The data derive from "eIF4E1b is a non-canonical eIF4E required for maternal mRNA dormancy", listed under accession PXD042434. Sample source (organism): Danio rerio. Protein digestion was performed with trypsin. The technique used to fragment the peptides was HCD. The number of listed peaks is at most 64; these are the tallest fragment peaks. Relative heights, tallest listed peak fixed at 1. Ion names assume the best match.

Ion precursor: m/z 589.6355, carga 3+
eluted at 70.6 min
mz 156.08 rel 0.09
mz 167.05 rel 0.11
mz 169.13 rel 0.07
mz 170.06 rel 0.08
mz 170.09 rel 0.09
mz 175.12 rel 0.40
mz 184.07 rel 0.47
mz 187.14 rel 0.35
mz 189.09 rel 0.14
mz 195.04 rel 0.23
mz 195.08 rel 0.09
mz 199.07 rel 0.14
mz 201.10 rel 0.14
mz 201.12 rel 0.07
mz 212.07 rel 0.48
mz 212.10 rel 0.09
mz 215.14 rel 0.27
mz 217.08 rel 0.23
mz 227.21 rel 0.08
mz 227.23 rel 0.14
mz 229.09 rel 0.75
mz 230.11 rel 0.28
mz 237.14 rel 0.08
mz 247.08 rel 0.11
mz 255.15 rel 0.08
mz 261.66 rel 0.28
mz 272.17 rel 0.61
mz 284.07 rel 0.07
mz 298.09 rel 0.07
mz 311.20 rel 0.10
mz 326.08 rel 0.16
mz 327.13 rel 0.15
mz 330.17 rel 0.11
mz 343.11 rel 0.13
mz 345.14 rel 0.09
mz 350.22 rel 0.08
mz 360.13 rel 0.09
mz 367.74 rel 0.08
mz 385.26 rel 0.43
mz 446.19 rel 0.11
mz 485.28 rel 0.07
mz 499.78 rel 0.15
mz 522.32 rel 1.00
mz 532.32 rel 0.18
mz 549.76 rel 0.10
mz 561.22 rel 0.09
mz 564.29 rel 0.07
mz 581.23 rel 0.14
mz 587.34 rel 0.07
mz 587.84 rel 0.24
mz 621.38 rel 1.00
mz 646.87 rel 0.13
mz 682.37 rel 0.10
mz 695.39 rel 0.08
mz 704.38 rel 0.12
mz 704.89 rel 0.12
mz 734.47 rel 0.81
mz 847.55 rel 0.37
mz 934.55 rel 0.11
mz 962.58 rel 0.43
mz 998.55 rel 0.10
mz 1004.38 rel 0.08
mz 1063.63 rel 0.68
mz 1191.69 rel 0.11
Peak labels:
mz,ion
175.12,y1+
189.09,internal DT-CO
199.07,internal DT-H2O
201.10,a2+
212.07,b2-NH3+
212.10,internal TQ-H2O
217.08,internal DT
229.09,b2+
230.11,internal TQ
237.14,internal VH
247.08,internal MD
255.15,y2-NH3+
261.66,y4++
272.17,y2+
311.20,y5++
327.13,internal DTQ-H2O
330.17,internal TDI
343.11,b3-NH3+
345.14,internal DTQ
350.22,internal IVH
360.13,b3+
367.74,y6++
385.26,y3+
446.19,internal DTQT
522.32,y4+
532.32,y9++
587.34,y10-H2O++
587.84,y10-NH3++
621.38,y5+
646.87,y11++
695.39,y12-H2O++
704.38,y12++
704.89,y12++ M+1
734.47,y6+
847.55,y7+
962.58,y8+
1063.63,y9+
1191.69,y10+
Putative peptide: NNMDTQTDIIVHLPR (99%)
Calculated monoisotopic mass: 1765.8781 Da | Cleavages seen: 13 of 14 | Precursor neutral mass: 1765.885 Da | Order taken from the database: none